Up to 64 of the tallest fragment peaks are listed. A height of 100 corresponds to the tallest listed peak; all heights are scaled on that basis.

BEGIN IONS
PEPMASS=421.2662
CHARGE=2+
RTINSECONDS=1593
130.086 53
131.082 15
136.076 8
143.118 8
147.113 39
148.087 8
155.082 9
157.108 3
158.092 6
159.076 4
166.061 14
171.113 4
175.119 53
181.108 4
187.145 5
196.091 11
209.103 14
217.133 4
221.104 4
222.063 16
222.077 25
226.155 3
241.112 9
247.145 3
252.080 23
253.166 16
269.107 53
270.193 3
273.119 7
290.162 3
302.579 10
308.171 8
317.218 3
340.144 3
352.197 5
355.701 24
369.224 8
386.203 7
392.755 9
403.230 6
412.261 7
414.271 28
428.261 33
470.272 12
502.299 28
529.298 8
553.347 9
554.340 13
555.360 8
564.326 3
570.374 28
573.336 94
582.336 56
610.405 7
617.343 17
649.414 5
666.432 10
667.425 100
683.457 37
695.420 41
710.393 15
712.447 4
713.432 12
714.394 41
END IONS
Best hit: GTIRPGLK
Assignment confidence: secure
Mods: none
Monoisotopic mass: 840.5181 Da
Mass error: -0.3 ppm
Source protein: P40 (KK1_000577, A0A151SHX2)
Location: 194-201
Species: Cajanus cajan
Observed mass: 840.518 Da
Order not shown by the fragments: none
Annotated peaks:
ion	m/z
y1	147.113
y3	317.218
y4	414.271
y5	570.374
y6	683.457
y7(2+)	392.755
b2	159.076
b4	428.261
b6	582.336
b7	695.420
y1-NH3	130.086
y5-NH3	553.347
y6-NH3	666.432
b6-H2O	564.326
a2	131.082
a6	554.340
a7	667.425
parent-H2O(2+)	412.261

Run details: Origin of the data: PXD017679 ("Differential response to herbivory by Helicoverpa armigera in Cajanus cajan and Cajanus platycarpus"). Sample: Cajanus cajan. Sample conditions: material: leaf. Proteins were proteolysed with trypsin. The spectra were recorded on Q Exactive HF.